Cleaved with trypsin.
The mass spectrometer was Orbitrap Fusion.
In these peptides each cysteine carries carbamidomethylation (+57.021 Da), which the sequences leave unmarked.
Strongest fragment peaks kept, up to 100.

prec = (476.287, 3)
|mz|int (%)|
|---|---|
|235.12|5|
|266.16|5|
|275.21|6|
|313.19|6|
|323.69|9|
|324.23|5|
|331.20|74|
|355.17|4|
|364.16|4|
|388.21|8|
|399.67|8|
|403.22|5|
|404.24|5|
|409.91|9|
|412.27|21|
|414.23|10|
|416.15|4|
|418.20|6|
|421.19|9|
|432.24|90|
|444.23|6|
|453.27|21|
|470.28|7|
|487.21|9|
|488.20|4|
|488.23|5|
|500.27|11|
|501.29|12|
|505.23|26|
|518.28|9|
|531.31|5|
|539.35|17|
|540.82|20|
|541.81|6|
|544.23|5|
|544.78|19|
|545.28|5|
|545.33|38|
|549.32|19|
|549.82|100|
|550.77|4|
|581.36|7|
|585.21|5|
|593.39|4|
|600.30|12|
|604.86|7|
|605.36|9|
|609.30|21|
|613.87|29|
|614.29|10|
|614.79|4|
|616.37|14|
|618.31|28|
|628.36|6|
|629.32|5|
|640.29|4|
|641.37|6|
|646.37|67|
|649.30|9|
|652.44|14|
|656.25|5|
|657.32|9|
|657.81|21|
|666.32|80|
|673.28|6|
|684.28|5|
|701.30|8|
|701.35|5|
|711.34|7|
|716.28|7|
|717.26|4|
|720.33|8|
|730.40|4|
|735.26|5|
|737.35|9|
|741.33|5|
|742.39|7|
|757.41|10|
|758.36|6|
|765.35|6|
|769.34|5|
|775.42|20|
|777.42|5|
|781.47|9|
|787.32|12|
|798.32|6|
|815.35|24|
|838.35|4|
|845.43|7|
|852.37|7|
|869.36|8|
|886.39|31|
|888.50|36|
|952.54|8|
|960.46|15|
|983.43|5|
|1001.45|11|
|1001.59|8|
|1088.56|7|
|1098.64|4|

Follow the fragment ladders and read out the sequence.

The 3+ precursor at m/z 476.287 corresponds to a neutral mass of 1425.839 Da.

y series, C-terminal end first, starting from the mass of water plus a proton (19.018):
y2 275.21: +256.19 = maybe K + K
y3 412.27: +137.06 = H
y4 549.32: +137.05 = H
y5 646.37: +97.05 = P
y6 775.42: +129.05 = E
y7 888.50: +113.08 = L/I
y8 1001.59: +113.09 = L/I
y9 1098.64: +97.05 = P
Interval from the last y ion to the full peptide (MH+): 328.21 = residues left unassigned

b series, read from the N-terminus, beginning at a proton (1.007):
b? 539.35: +538.34 = residues left unassigned
b? 652.44: +113.09 = L/I
b? 781.47: +129.03 = E

Putting the steps together: (328.21 Da)PLLEPHH(256.19 Da). This is not a full sequence. Mass does not tell L from I, so L stands for either.

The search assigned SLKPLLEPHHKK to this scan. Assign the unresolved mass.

328.21 = SLK (calculated 328.211)
256.19 = KK (calculated 256.190)
The whole peptide comes to 1425.846 Da, against 1425.839 measured.

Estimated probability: 99%
What each peak is:
- 275.21: y2
- 323.69: y5++
- 324.23: int PLL
- 364.16: int EPH
- 388.21: y6++
- 403.22: int HHK
- 412.27: y3
- 453.27: int PLLE
- 470.28: precursor-H2O+++
- 500.27: int PHHK
- 501.29: y8++
- 531.31: y4-H2O
- 539.35: b5
- 540.82: y9-H2O++
- 549.32: y4
- 549.82: y9++
- 604.86: y10-H2O++
- 605.36: y10-NH3++
- 613.87: y10++
- 646.37: y5
- 652.44: b6
- 757.41: y6-H2O
- 775.42: y6
- 781.47: b7
- 888.50: y7
- 1001.59: y8
- 1098.64: y9